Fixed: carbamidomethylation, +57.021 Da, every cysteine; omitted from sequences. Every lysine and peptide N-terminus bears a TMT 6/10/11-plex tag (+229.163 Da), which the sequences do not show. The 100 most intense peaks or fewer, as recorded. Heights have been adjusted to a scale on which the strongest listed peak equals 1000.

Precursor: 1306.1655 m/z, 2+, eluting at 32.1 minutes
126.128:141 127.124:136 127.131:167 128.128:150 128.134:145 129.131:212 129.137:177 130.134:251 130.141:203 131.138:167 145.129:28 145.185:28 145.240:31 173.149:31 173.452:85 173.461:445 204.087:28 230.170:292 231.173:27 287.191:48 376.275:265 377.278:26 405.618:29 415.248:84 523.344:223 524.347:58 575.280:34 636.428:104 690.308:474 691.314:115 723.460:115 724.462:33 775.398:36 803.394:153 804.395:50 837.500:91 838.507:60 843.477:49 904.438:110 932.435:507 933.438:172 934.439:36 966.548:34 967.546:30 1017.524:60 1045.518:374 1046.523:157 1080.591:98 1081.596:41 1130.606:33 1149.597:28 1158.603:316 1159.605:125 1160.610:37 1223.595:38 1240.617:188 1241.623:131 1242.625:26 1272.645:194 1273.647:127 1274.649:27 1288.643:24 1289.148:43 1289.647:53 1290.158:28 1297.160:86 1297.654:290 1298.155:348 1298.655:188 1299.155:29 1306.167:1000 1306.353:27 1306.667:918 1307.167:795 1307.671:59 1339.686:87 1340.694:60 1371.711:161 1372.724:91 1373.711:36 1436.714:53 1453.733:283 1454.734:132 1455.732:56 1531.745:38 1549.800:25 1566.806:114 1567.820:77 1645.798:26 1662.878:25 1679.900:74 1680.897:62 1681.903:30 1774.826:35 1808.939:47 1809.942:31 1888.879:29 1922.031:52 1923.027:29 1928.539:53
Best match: GQCDLELINVCNENSLFK
How sure: confident
Monoisotopic mass: 2610.3188 Da
Mass error: -0.9 ppm
Explained intensity: 92%
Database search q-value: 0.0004
Protein: Clathrin heavy chain 1 (CLTC, Q00610)
Residues: 924-941
Residues the ladder does not order: none
Annotated peaks: 376.28 [y(1)], 523.34 [y(2)], 636.43 [y(3)], 723.46 [y(4)], 837.50 [y(5)], 966.55 [y(6)], 1080.59 [y(7)], 1240.62 [y(8)], 1339.69 [y(9)], 1453.73 [y(10)], 1566.81 [y(11)], 1679.90 [y(12)], 1808.94 [y(13)], 1922.03 [y(14)], 287.19 [b(1)], 415.25 [b(2)], 575.28 [b(3)], 690.31 [b(4)], 803.39 [b(5)], 932.44 [b(6)], 1045.52 [b(7)], 1158.60 [b(8)], 1272.65 [b(9)], 1371.71 [b(10)], 1531.75 [b(11)], 1645.80 [b(12)], 1774.83 [b(13)], 1888.88 [b(14)], 1223.60 [y(8)-NH3], 1436.71 [y(10)-NH3], 1549.80 [y(11)-NH3], 775.40 [y(11)-NH3++], 1662.88 [y(12)-NH3], 904.44 [a(6)], 1017.52 [a(7)], 1130.61 [a(8)], 1297.16 [parent-H2O++], 1297.65 [parent-NH3++], 1306.17 [parent++], 230.17 [whole tag], 126.13 [tag reporter], 127.12 [tag reporter], 127.13 [tag reporter], 128.13 [tag reporter], 128.13 [tag reporter], 129.13 [tag reporter], 129.14 [tag reporter], 130.13 [tag reporter], 130.14 [tag reporter], 131.14 [tag reporter], 231.17 [whole tag isotope], 377.28 [y(1) isotope], 524.35 [y(2) isotope], 691.31 [b(4) isotope], 724.46 [y(4) isotope], 804.40 [b(5) isotope], 838.51 [y(5) isotope], 933.44 [b(6) isotope], 934.44 [b(6) 2nd isotope], 967.55 [y(6) isotope], 1046.52 [b(7) isotope], 1081.60 [y(7) isotope], 1159.61 [b(8) isotope], 1160.61 [b(8) 2nd isotope], 1241.62 [y(8) isotope], 1242.63 [y(8) 2nd isotope], 1273.65 [b(9) isotope], 1274.65 [b(9) 2nd isotope], 1298.16 [parent-NH3++ isotope], 1298.66 [parent-NH3++ 2nd isotope], 1299.16 [parent-NH3++ 3rd isotope], 1306.67 [parent++ isotope], 1307.17 [parent++ 2nd isotope], 1307.67 [parent++ 3rd isotope], 1340.69 [y(9) isotope], 1372.72 [b(10) isotope], 1454.73 [y(10) isotope], 1455.73 [y(10) 2nd isotope], 1567.82 [y(11) isotope], 1680.90 [y(12) isotope], 1681.90 [y(12) 2nd isotope], 1809.94 [y(13) isotope], 1923.03 [y(14) isotope]

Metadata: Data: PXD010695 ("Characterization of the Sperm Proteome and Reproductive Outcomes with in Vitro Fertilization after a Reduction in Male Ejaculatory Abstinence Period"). Sample species: Homo sapiens. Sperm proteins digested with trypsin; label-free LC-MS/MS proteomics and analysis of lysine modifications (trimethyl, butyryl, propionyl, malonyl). Conditions of this sample: material: sperm from semen; clinical group: normal. The digest was prepared with trypsin. Setup: Orbitrap Fusion, HCD.